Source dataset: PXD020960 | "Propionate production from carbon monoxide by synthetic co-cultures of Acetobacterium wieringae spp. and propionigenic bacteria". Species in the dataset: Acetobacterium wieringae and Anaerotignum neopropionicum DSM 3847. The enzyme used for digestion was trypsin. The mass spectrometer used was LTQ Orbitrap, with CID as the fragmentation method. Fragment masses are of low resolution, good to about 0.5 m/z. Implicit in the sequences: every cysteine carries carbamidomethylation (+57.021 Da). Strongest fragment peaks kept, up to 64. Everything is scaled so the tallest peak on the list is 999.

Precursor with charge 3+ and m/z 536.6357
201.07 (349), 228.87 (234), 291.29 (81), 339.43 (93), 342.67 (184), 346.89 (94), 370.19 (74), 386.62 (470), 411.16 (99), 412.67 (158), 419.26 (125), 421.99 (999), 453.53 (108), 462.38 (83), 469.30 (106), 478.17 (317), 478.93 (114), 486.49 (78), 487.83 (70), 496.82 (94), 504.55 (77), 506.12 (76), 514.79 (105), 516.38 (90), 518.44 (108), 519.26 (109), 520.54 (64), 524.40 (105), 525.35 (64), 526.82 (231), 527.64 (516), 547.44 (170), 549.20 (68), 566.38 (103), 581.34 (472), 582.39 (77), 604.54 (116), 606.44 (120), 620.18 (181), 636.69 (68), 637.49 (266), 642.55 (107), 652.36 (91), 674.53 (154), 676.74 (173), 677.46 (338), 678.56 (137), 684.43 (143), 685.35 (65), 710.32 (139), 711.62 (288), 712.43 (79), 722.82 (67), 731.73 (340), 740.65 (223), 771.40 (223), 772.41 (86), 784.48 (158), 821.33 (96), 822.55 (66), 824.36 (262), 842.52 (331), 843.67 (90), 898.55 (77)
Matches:
1. KQLPVAFNEPSHIK (confidence 0.99)
PTMs: none
Theoretical neutral mass: 1606.8831 Da
Precursor mass error: +1.3 ppm
Matched intensity: 26%
Bonds covered: 10 of 13
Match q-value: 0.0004
Organism: Acetobacterium wieringae
Cleavage: one end was not made by the enzyme
Order taken from the database: P4-V5, P10-S11, H12-I13
What each peak is: y5++ 291.29, b3 370.19, y7++ 412.67, y8++ 486.49, b5-NH3 549.20, b5 566.38, y5 581.34, y5 isotope 582.39, b11++ 606.44, b6 637.49, y12++ 676.74, y6 710.32, b13++ 731.73, y13++ 740.65, b7 784.48, y7 824.36, b8 898.55